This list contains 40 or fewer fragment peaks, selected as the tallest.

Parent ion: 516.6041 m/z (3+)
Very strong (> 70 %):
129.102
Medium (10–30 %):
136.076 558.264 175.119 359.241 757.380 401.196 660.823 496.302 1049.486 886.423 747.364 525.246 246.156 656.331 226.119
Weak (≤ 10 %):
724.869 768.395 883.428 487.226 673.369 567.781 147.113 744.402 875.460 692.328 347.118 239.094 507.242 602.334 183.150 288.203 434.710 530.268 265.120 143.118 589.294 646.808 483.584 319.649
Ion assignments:
y1 +R	175.119
y2 +L	288.203
y6	747.364
y7 +K	875.460
y9²⁺ +C(+57.02)V	567.781
y10²⁺ +W	660.823
y11²⁺ +K	724.869
y11³⁺	483.584
Putative IDs:
1. VKWC(+57.02)VKSDQELR (confidence 99%)
PTMs: carbamidomethylation on C4
Elemental formula: C67H110N20O20S
Monoisotopic mass: 1546.7926 Da
Intensity explained: 17%
Stretches of unproven order: C4-V5, S7-E10

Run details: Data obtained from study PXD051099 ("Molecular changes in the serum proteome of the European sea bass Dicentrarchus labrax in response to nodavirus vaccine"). Source organism: Dicentrarchus labrax. Conditions of this sample: material: blood serum. Cleavage enzyme: trypsin. Acquisition was done on Orbitrap Exploris 480.